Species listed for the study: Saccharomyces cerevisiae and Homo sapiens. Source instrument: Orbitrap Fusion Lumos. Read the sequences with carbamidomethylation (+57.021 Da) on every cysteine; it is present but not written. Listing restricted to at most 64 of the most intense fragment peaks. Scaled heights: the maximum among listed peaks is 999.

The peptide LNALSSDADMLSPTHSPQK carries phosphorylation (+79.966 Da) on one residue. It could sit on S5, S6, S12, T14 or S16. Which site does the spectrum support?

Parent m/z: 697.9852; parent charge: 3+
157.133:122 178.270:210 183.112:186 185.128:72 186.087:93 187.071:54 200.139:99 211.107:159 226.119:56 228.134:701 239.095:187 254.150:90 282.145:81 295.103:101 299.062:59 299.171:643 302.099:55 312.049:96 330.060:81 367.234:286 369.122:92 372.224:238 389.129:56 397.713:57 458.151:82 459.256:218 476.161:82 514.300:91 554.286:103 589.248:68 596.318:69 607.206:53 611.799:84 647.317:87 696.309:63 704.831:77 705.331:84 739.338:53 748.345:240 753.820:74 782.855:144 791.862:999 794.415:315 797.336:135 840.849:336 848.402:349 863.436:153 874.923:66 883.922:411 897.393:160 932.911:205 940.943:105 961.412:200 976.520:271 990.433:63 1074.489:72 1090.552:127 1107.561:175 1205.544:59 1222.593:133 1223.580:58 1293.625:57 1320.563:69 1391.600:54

Ion evidence (y7++ at 397.713 and y7+ at 794.415) fits S12, not T14. Supporting ion data: y4+ at 459.256, y5+ at 596.318 and y7+ at 794.415. Fit: S12, not S16. The observation of y13++ at 753.820, y8+ at 961.412 and y9+ at 1074.489 is consistent with S12 and inconsistent with S6. The residue carrying it is S12: LNALSSDADMLS(ph)PTHSPQK.

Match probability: 99%
Matched peaks: 157.133 internal-AL-CO, 185.128 internal-AL, 186.087 internal-NA, 187.071 internal-DA, 200.139 a2+, 211.107 b2-NH3+, 226.119 internal-PQ, 228.134 b2+, 282.145 b3-NH3+, 299.171 b3+, 302.099 internal-DAD, 372.224 y3+, 389.129 internal-SDAD, 397.713 y7++, 459.256 y4+, 554.286 y10-H3PO4++, 596.318 y5+, 611.799 y11-H3PO4++, 647.317 y12-H3PO4++, 696.309 y12++, 704.831 y13-H3PO4++, 705.331 y13-H3PO4++ iso1, 748.345 y14-H3PO4++, 753.820 y13++, 791.862 y15-H3PO4++, 794.415 y7+, 797.336 y14++, 840.849 y15++, 848.402 y16-H3PO4++, 863.436 y8-H3PO4+, 883.922 y17-H3PO4++, 897.393 y16++, 932.911 y17++, 940.943 y18-H3PO4++, 961.412 y8+, 976.520 y9-H3PO4+, 1074.489 y9+, 1107.561 y10-H3PO4+, 1205.544 y10+, 1222.593 y11-H3PO4+, 1223.580 y11-H3PO4+ iso1, 1293.625 y12-H3PO4+, 1320.563 y11+, 1391.600 y12+